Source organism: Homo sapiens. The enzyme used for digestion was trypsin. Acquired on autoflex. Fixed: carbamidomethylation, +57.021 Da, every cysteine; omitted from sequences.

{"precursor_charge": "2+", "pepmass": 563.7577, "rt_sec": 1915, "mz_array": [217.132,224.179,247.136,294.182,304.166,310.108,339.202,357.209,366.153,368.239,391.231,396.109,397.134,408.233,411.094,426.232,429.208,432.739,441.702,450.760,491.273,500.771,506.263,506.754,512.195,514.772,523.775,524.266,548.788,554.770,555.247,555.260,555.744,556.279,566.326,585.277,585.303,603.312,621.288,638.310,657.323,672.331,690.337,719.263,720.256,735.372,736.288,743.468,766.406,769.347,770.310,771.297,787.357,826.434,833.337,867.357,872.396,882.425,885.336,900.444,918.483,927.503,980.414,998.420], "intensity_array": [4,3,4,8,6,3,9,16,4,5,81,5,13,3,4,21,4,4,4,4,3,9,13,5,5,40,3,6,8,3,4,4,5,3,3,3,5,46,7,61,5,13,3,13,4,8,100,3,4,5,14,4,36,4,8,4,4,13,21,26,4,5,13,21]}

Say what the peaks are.
m/z 224.179: b2-H2O
m/z 294.182: y2
m/z 339.202: b3-H2O
m/z 357.209: b3
m/z 391.231: y3
m/z 426.232: b4-H3PO4
m/z 506.263: y4
m/z 514.772: precursor-H3PO4++
m/z 555.247: precursor-NH3++
m/z 555.744: precursor-NH3++ isotope
m/z 585.303: y5-H2O
m/z 603.312: y5
m/z 638.310: b6-H3PO4
m/z 672.331: y6-H3PO4
m/z 719.263: b6-NH3
m/z 735.372: b7-H3PO4
m/z 736.288: b6
m/z 770.310: y6
m/z 787.357: y7-H3PO4
m/z 833.337: b7
m/z 882.425: b8-H3PO4
m/z 885.336: y7
m/z 900.444: y8-H3PO4
m/z 980.414: b8
m/z 998.420: y8

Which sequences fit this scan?
KLDS[Phospho]PDPFK [near certain, 99%]

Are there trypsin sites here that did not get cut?
missed=1; after K1.

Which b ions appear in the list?
b3, b6, b7 and b8.

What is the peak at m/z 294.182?
The ion y2 gives the peak at m/z 294.182; it corresponds to the last 2 residues (FK), charge 1+.

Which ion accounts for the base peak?
At m/z 736.288 the ion is b6, which denotes the first 6 residues (KLDSPD), charge 1+.